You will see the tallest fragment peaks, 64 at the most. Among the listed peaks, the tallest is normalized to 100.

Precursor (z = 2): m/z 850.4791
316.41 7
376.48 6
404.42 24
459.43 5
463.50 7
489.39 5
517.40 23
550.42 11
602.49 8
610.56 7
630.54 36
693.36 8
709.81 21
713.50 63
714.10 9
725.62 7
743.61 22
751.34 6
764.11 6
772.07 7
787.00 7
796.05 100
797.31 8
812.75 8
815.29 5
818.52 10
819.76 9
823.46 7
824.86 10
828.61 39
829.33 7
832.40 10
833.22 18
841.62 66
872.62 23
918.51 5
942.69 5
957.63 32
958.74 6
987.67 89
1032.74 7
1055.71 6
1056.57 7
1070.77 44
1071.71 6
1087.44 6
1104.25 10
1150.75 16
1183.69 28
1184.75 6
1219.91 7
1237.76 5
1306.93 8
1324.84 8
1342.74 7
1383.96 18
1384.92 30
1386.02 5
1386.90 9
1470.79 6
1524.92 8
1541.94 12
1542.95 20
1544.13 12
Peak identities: b7 987.67 | precursor-H2O++ 841.62 | y4 713.50 | y7 1070.77 | y5 828.61 | b4 630.54 | y6 957.63 | y8 1183.69 | b2 404.42 | b3 517.40 | b6 872.62 | b5 743.61 | y10 1383.96 | b8 1150.75 | y3 550.42 | b10-H2O 1306.93 | b10 1324.84 | a4 602.49 | b9-H2O 1219.91 | y2 463.50 | b5-H2O 725.62 | y6 M+1 958.74 | y7 M+1 1071.71 | y8 M+1 1184.75 | a3 489.39 | b9 1237.76
Putative IDs:
1. [TMT6plex]-SSLLLEDYSSK[TMT6plex], 99%
Mods: a TMT 6/10/11-plex tag on the N-terminus and a TMT 6/10/11-plex tag on K11; Formula: C70[13C]8H128N14[15N]2O25; Precursor error: -0.5 ppm; Bonds covered: 10 of 10; From protein: Myomesin-1 (Myom1, Q62234); Position in protein: 112-122

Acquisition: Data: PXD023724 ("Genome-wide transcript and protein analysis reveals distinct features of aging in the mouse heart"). Sample from Mus musculus. Proteins were subjected to digestion with trypsin. Fragmentation: CID; instrument: Orbitrap Fusion. Fragments were measured at unit resolution, so match them within 0.5 m/z.